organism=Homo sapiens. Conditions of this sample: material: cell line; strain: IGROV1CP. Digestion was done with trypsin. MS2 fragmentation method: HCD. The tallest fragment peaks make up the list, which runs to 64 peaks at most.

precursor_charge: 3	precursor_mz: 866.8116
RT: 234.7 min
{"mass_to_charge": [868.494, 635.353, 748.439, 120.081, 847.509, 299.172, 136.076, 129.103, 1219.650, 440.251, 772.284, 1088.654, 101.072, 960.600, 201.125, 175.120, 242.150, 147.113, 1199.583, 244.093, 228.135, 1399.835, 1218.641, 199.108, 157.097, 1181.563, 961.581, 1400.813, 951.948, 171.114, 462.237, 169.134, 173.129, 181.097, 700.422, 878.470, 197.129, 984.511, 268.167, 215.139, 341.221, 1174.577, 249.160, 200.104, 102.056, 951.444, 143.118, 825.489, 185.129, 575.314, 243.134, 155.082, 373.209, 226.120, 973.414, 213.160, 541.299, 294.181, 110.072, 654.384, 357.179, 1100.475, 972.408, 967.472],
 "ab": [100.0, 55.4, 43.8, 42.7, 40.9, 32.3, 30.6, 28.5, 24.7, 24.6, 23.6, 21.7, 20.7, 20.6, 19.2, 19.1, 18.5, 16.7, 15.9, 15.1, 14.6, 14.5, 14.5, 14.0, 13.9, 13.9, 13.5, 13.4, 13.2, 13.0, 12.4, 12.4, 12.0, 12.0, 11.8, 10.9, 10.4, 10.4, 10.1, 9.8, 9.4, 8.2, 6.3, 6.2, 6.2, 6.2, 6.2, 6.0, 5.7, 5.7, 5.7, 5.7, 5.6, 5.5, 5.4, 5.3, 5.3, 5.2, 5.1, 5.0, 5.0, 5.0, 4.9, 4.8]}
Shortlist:
1. QAVIELSNESQPTLQLVLPTYVR	confident, 99%
Modifications: none; Elemental formula: C116H192N30O37; Share of listed intensity explained: 40%; Source protein: Zinc finger protein 618 (ZNF618, Q5T7W0); Protein positions: 744-766
Ion assignments:
101.072: a1
102.056: immonium E
136.076: immonium Y
175.120: y1
200.104: b2
299.172: b3
341.221: internal-QLV
440.251: internal-QPTL
541.299: b5
635.353: y5
654.384: b6
700.422: y12^2+
748.439: y6
847.509: y7
960.600: y8
967.472: b9-NH3
984.511: b9
1088.654: y9
1199.583: b11
1399.835: y12